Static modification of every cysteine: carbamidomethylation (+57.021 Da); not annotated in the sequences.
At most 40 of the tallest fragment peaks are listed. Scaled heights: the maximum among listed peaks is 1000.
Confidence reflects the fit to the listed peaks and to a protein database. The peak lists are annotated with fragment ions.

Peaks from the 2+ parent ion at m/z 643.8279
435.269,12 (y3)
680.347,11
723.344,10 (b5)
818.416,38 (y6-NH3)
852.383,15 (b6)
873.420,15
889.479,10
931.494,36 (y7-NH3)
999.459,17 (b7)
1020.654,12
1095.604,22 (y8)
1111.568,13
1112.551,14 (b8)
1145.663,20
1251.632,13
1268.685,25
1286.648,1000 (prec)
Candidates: {"(fo)-YFIRDEFLR": 0.35}
Neutral mass: 1285.641 Da

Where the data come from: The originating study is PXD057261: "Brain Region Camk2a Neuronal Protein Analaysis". Source organism: Mus musculus. Sample details: extract: BONCAT-labelled protein enrichment (DBCO beads). Proteins were digested with trypsin. The mass spectrometer used for acquisition was timsTOF Pro.